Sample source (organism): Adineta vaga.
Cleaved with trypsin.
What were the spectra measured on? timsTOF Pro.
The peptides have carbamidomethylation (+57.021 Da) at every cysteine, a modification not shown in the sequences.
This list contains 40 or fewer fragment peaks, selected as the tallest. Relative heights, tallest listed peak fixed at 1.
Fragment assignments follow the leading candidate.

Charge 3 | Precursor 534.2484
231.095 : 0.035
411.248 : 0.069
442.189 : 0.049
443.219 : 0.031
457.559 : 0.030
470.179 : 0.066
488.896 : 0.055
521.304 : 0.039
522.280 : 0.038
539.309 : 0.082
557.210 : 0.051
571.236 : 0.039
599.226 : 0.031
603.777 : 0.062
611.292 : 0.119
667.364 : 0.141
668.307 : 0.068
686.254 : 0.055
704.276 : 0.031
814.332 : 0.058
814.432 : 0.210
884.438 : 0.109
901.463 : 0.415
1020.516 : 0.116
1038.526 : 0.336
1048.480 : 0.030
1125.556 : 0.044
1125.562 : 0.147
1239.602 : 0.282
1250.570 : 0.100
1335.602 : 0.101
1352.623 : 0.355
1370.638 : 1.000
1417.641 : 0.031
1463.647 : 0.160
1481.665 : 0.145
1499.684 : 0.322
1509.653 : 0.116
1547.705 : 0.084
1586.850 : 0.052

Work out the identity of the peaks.
y3 at 411.248 | y4-17 at 522.280 | y4 at 539.309 | y5 at 667.364 | y6 at 814.432 | y7-17 at 884.438 | y7 at 901.463 | y8-18 at 1020.516 | y8 at 1038.526 | y9 at 1125.556

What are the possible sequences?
{"NEMTSHSFQQHVR": "very high, 99%"}

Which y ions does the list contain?
y3, y4, y5, y6, y7, y8 and y9.

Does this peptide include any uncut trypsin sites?
It has none.